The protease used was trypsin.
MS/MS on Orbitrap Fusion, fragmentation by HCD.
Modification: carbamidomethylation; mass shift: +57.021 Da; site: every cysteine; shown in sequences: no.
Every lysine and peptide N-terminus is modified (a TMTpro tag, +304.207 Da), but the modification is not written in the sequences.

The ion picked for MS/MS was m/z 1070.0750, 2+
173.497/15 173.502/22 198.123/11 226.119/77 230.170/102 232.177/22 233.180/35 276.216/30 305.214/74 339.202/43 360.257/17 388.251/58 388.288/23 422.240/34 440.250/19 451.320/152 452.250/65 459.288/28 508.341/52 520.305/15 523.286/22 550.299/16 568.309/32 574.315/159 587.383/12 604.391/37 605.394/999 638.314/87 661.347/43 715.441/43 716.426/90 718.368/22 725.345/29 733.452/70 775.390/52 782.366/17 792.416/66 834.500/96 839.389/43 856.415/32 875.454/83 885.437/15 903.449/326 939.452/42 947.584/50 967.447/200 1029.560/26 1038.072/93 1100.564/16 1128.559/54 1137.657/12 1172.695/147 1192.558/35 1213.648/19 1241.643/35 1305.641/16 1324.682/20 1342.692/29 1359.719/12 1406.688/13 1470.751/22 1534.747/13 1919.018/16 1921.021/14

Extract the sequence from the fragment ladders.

The precursor is at m/z 1070.0750, its charge is 2+, and its neutral mass is 2138.135 Da.

y-ion ladder, read starting at the C-terminus, from H2O plus a proton (19.018):
y1 451.320: +432.302 = K(+304.21)
y2 508.341: +57.021 = G
y3 605.394: +97.053 = P
y4 733.452: +128.058 = Q
y5 834.500: +101.048 = T
y6 947.584: +113.084 = L/I
y8 1172.695: +225.111 = a gap that could be P + Q
From the end of the y ladder to the whole peptide (MH+): 966.45 = a stretch of undetermined residues

From a start of one proton (1.007), the b ions read from the N-terminal end:
b1 452.250: +451.243 = M(+15.99) with the terminal +304.21
b2 523.286: +71.036 = A
b3 638.314: +115.028 = D
b4 725.345: +87.031 = S
b5 782.366: +57.021 = G
b6 839.389: +57.023 = G
b7 967.447: +128.058 = Q
b9 1192.558: +225.111 = a gap that could be P + Q
b10 1305.641: +113.083 = L/I
b11 1406.688: +101.047 = T
b12 1534.747: +128.059 = Q
Subtracting water and the last b ion from MH+: 586.39 = a stretch of undetermined residues

What the steps support is M[+15.9949]ADSGGQ<225.111>LTQPGK; they leave the rest open. L = Leu or Ile.

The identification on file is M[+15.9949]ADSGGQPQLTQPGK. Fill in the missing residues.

The gap of 225.111 is PQ, calculated 225.111.
Whole peptide: calculated 2138.129 Da, measured 2138.135.

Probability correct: 99%
Identified fragments: y1 (451.320) | y2 (508.341) | y3 (605.394) | y4 (733.452) | y5 (834.500) | y6 (947.584) | y8 (1172.695) | b1 (452.250) | b2 (523.286) | b3 (638.314) | b4 (725.345) | b5 (782.366) | b6 (839.389) | b7 (967.447) | b9 (1192.558) | b10 (1305.641) | b11 (1406.688) | b12 (1534.747) | y3-H2O (587.383) | y4-H2O (715.441) | y4-NH3 (716.426) | b2-CH4SO (459.288) | b3-CH4SO (574.315) | b4-CH4SO (661.347) | b5-CH4SO (718.368) | b6-CH4SO (775.390) | b7-CH4SO (903.449) | b9-CH4SO (1128.559) | b10-CH4SO (1241.643) | b11-CH4SO (1342.692) | b12-CH4SO (1470.751) | a7 (939.452) | parent-CH4SO^2 (1038.072) | QP-CO internal (198.123) | QP internal (226.119) | PQL internal (339.202) | PQLT internal (440.250) | PQLTQ internal (568.309) | tag ion (305.214)